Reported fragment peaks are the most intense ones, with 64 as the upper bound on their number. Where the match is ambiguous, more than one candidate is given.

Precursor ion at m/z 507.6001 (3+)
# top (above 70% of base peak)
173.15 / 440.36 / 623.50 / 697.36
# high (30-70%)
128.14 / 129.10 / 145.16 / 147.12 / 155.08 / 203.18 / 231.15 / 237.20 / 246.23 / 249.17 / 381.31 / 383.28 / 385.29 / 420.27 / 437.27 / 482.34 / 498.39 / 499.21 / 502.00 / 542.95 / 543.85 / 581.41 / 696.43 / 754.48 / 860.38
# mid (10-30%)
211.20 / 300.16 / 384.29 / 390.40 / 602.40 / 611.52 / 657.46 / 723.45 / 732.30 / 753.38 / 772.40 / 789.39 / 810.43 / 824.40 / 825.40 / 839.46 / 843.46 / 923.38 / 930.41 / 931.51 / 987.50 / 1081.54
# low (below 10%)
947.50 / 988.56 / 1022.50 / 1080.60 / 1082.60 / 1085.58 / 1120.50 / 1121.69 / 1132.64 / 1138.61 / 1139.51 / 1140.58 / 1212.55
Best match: (+42.01)-EKHPGSFDVVHVK
Conf.: more likely than not
Could also be: EK(+42.01)HPGSFDVVHVK - less likely
The doubt is over which residue is modified.
From protein: Small ribosomal subunit protein eS4 (rps4x, Q642H9); Residues: 199-211; Measured neutral mass: 1519.778 Da
Matched peaks (best match): 129.10 [y1-H2O], 147.12 [y1], 246.23 [y2], 300.16 [b2], 383.28 [y3], 437.27 [b3], 482.34 [y4], 502.00 [parent-H2O 3+], 542.95 [y10 2+], 581.41 [y5], 602.40 [y11-H2O 2+], 611.52 [y11 2+], 696.43 [y6], 843.46 [y7], 923.38 [b8-NH3], 930.41 [y8], 931.51 [y8 isotope], 987.50 [y9], 988.56 [y9 isotope], 1022.50 [b9-NH3], 1120.50 [b10-H2O], 1138.61 [b10], 1139.51 [b10 isotope]

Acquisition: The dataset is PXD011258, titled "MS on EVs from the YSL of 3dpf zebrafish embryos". The material is from Danio rerio. Conditions of this sample: material: extracellular vesicles. Digestion enzyme: trypsin. Note that the data were acquired on LTQ Orbitrap with HCD fragmentation. Low-resolution MS/MS; allow 0.5 m/z on fragment masses.